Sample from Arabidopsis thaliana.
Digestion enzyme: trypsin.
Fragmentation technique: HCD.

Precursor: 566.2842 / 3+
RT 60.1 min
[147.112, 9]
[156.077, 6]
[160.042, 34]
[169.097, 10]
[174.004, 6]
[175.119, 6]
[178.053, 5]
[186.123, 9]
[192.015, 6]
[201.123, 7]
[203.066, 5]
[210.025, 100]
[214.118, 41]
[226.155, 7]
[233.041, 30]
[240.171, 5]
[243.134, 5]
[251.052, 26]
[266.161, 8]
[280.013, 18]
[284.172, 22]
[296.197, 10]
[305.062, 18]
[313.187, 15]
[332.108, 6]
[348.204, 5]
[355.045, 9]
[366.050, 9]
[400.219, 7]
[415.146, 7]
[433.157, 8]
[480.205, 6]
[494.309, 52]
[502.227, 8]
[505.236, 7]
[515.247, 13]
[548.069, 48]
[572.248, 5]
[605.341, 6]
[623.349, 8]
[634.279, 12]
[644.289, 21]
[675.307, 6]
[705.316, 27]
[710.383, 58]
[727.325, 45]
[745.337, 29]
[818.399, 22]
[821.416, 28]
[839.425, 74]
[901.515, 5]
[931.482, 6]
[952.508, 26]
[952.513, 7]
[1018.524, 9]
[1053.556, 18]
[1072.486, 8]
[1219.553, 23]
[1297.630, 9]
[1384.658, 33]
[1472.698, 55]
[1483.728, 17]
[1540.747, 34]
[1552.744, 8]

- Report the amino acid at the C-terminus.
  Lysine, K.

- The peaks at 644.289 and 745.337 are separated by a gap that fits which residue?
  The distance between the peaks is 101.048, which fits the residue mass of threonine (T), 101.048.

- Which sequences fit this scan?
  (+57.02)-VGVSDETLESEPLHK
Confidence in the match: 90%
Other candidates: none in contention

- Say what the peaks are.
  [(839.425, "y7"), (710.383, "y6"), (494.309, "y4"), (727.325, "b7-H2O"), (214.118, "b2"), (1540.747, "y14"), (1384.658, "y12"), (745.337, "b7"), (821.416, "y7-H2O"), (952.508, "y8"), (284.172, "y2"), (644.289, "b6"), (1053.556, "y9"), (1483.728, "y13"), (313.187, "b3"), (515.247, "b5"), (1297.630, "y11"), (186.123, "a2"), (147.112, "y1"), (266.161, "y2-H2O"), (433.157, "int SDET"), (623.349, "y5"), (400.219, "b4"), (332.108, "int SDE"), (605.341, "y5-H2O"), (348.204, "int PLH"), (203.066, "int SD"), (243.134, "int LE")]

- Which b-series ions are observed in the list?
  b2, b3, b4, b5, b6 and b7.

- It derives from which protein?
  RAF-like serine/threonine-protein kinase 20 (RAF20, Q9SAJ2), residues 711 to 725; number of other genes with the same peptide: 2.

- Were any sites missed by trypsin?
  No site was missed.

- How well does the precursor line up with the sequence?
  The expected m/z is 566.2845, making the error -0.5 ppm.